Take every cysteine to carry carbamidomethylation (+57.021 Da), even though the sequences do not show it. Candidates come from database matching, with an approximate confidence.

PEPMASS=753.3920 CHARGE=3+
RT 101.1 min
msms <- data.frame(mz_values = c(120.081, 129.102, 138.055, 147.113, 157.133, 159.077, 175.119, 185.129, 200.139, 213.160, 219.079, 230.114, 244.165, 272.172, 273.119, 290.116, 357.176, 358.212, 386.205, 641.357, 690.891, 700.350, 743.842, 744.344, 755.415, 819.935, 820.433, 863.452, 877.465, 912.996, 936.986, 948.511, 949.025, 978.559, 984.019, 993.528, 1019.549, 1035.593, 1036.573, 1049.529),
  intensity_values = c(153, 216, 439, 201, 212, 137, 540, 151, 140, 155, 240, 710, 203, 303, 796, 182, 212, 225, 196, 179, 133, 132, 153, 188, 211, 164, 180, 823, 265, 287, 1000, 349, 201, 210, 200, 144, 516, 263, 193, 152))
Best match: TGNIFSEEVSPAEARPVLWR (fairly confident, 90%)
Precursor mass error: +2.2 ppm; Share of listed intensity explained: 43%; From protein: Imidazolonepropionase (hutI, Q1M6I0)
Fragment matches: 120.08 -> imm. F, 159.08 -> b2, 175.12 -> y1, 273.12 -> b3, 358.21 -> a4, 386.21 -> b4, 641.36 -> y11++, 690.89 -> y12++, 755.42 -> y13++, 819.94 -> y14++, 820.43 -> y14++ iso1, 863.45 -> y15++, 936.99 -> y16++, 993.53 -> y17++

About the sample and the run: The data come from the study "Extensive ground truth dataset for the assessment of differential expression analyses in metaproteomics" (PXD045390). Digestion of the proteins employed trypsin. MS/MS on Orbitrap Exploris 480, fragmentation by HCD.